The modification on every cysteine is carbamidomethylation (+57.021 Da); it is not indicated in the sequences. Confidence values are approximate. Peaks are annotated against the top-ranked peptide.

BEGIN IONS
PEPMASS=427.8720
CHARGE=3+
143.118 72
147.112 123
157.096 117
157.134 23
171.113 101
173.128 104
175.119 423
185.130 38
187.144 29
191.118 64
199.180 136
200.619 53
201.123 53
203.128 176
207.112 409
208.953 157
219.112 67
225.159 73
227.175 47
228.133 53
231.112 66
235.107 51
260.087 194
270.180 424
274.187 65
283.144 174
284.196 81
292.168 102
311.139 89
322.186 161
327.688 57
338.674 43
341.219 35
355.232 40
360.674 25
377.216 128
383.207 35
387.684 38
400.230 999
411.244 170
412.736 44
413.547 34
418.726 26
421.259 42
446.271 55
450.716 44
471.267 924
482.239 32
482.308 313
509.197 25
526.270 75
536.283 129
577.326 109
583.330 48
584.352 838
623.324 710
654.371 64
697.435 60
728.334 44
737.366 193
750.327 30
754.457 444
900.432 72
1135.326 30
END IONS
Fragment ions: y1 +R (175.12) | y2 +V (274.19) | y3 +H (411.24) | y4 +D (526.27) | y5 +P (623.32) | y6 +N (737.37) | y7 +Y (900.43) | y7++ (450.72) | b2 +YA (235.11) | y6-NH3++ (360.67) | a2 (207.11)
First choice: YAFYNPDHVR
ID confidence: 99%
Alternatives: n/a
Formula: C60H80N16O16; Monoisotopic mass: 1280.5938 Da; Mass error: +0.3 ppm; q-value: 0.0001; Observed mass: 1280.594 Da; Residues the ladder does not order: Y1-A2

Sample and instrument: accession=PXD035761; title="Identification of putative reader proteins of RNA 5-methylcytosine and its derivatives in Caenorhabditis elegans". Origin (species): Caenorhabditis elegans. Conditions of this sample: material: whole worm lysate, RNA bait pulldown; time: gravid adult; medium: NGM plates with E. coli HB101. Proteolysis was carried out with trypsin. MS/MS acquired on Q Exactive. Multiply charged fragments may be listed at their singly charged m/z, since the data were charge-deconvoluted.